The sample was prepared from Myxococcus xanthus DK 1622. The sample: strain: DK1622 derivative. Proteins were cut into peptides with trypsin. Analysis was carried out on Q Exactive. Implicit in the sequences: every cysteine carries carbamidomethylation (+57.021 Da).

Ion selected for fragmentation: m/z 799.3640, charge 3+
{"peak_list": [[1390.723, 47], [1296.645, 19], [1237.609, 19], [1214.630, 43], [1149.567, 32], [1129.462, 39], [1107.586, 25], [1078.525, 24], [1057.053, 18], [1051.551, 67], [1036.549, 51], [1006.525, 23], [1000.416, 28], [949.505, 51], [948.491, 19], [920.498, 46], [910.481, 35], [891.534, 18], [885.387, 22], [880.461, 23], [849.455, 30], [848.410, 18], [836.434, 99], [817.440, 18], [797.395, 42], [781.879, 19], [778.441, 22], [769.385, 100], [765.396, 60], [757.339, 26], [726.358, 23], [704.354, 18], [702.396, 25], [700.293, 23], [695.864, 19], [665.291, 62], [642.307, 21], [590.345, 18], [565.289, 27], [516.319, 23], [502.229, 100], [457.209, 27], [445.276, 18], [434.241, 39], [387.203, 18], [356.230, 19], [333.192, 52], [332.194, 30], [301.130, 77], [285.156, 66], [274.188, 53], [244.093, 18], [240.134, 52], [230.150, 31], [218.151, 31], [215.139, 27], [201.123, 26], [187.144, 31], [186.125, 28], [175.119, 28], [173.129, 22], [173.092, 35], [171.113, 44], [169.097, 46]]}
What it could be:
- YHPMLDQDECASLASLMTWK | very high
Modified residues: only the fixed ones
Formula: C104H158N26O33S3
Cleavages seen: 12 of 19
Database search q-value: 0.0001
From protein: Glutamate dehydrogenase (gdhA, Q1D013)
Position in protein: 71-90
Species: Myxococcus xanthus
Neutral mass: 2395.070 Da
Residues whose order the peaks leave open: Y1-H2, P3-L5, S12-L13, S15-M17, W19-K20
Fragment annotation: 301.13 (b2), 333.19 (y2), 434.24 (y3), 457.21 (internal PMLD), 642.31 (b5), 700.29 (internal PMLDQD), 757.34 (b6), 765.40 (y6), 836.43 (y7), 885.39 (b7), 1000.42 (b8), 1036.55 (y9), 1107.59 (y10), 1129.46 (b9)